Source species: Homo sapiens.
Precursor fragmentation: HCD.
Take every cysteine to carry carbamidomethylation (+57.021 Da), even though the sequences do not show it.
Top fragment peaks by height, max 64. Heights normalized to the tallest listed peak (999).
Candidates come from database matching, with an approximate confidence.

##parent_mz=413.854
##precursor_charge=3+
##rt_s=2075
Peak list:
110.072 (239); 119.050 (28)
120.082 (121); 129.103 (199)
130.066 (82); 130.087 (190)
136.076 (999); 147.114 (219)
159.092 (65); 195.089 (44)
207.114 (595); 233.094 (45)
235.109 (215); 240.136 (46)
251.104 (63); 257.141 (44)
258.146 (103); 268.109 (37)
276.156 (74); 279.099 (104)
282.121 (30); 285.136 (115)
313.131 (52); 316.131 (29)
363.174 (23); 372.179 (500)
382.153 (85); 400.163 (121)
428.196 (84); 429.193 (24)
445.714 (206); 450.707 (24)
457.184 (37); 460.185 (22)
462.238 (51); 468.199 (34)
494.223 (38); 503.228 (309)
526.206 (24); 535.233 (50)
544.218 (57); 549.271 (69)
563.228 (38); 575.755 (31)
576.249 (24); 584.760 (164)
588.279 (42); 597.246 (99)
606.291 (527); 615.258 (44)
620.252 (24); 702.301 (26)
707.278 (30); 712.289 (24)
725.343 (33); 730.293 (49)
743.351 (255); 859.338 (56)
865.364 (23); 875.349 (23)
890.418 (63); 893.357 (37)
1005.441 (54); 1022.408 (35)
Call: AYDFHGSWEK (prob. 0.99)
Modified residues: none; Calculated mass: 1238.5356 Da; Explained intensity: 85%; Backbone bonds with an ion: 9 of 9; Taxon: Homo sapiens; Neutral mass: 1238.540 Da; Order not fixed by the main ion series: none
Marked peaks: 110.07 -> Imm-H | 120.08 -> Imm-F | 129.10 -> y(1)-H2O | 130.09 -> y(1)-NH3 | 136.08 -> Imm-Y | 147.11 -> y(1) | 159.09 -> Imm-W | 195.09 -> int HG | 207.11 -> a(2) | 235.11 -> b(2) | 251.10 -> int YD-CO | 257.14 -> int FH-CO | 258.15 -> y(2)-H2O | 276.16 -> y(2) | 279.10 -> int YD | 282.12 -> int HGS | 285.14 -> int FH | 316.13 -> int WE | 363.17 -> y(6)-H2O 2+ | 372.18 -> y(6) 2+ | 400.16 -> int DFH | 429.19 -> int FHGS | 445.71 -> y(7) 2+ | 457.18 -> int DFHG | 460.19 -> int GSWE | 462.24 -> y(3) | 468.20 -> int HGSW | 494.22 -> y(8)-H2O 2+ | 503.23 -> y(8) 2+ | 549.27 -> y(4) | 563.23 -> int YDFH | 575.76 -> y(9)-H2O 2+ | 576.25 -> y(9)-NH3 2+ | 584.76 -> y(9) 2+ | 588.28 -> y(5)-H2O | 606.29 -> y(5) | 725.34 -> y(6)-H2O | 743.35 -> y(6) | 890.42 -> y(7) | 1005.44 -> y(8)